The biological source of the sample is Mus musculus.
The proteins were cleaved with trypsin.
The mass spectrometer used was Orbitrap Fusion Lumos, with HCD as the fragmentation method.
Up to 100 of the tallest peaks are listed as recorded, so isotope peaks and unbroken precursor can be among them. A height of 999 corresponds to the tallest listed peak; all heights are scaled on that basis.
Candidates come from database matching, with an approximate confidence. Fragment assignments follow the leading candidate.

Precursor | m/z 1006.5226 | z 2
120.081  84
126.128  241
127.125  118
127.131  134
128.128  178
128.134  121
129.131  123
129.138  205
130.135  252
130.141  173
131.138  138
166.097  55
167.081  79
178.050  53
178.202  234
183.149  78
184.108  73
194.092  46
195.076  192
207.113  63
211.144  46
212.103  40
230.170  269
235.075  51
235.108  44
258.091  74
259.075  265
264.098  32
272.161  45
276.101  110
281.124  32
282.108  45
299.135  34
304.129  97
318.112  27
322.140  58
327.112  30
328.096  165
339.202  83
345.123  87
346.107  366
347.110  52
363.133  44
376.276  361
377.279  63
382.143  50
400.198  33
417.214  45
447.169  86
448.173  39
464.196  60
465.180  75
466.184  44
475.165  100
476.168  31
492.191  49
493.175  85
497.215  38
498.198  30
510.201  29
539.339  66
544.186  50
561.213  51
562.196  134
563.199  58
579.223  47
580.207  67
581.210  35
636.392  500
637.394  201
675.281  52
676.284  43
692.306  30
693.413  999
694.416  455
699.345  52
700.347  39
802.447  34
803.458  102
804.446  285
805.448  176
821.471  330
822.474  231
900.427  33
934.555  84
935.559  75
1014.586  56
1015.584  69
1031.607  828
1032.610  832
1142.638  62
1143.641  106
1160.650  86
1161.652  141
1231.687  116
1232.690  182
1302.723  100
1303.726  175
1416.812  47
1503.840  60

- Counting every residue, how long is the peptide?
  The peptide has 16 residues.

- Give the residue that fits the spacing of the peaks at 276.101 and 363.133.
  For a gap of 87.032, the match is serine (S), with residue mass 87.032.

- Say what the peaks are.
  376.276 y1 +K(+229.16); 539.339 y2 +Y; 636.392 y3 +P; 693.413 y4 +G; 821.471 y5 +Q; 934.555 y6 +I; 1031.607 y7 +P; 1160.650 y8 +E; 1231.687 y9 +A; 1302.723 y10 +A; 276.101 b2 +QM(+15.99); 363.133 b3 +S; 510.201 b4 +F; 804.446 y5-NH3; 1014.586 y7-NH3; 1142.638 y8-H2O; 212.103 b2-CH4SO; 258.091 b2-H2O; 259.075 b2-NH3; 299.135 b3-CH4SO; 345.123 b3-H2O; 346.107 b3-NH3; 492.191 b4-H2O; 493.175 b4-NH3; 579.223 b5-H2O; 580.207 b5-NH3; 692.306 b6-H2O; 183.149 int. PI-CO; 207.113 int. SF-CO; 211.144 int. PI; 235.075 int. M(+15.99)S; 235.108 int. SF; 272.161 int. SLA; 304.129 int. SFS-H2O; 322.140 int. SFS; 339.202 int. PIQ; 382.143 int. M(+15.99)SF; 120.081 Imm-F; 230.170 tag ion; 126.128 reporter ion; 127.125 reporter ion; 127.131 reporter ion; 128.128 reporter ion; 128.134 reporter ion; 129.131 reporter ion; 129.138 reporter ion; 130.135 reporter ion; 130.141 reporter ion; 131.138 reporter ion; 347.110 b3-NH3 isotope; 377.279 y1 isotope; 581.210 b5-NH3 isotope; 637.394 y3 isotope; 694.416 y4 isotope; 805.448 y5-NH3 isotope; 822.474 y5 isotope; 935.559 y6 isotope; 1015.584 y7-NH3 isotope; 1032.610 y7 isotope

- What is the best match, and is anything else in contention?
  #1 QM(+15.99)SFSLAAEPIQGPYK(+229.16): near certain

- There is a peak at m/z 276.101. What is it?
  The signal at m/z 276.101 is annotated b2: the first 2 residues (QM), charge 1+.

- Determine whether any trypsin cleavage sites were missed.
  Zero missed sites.

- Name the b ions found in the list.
  b2, b3 and b4.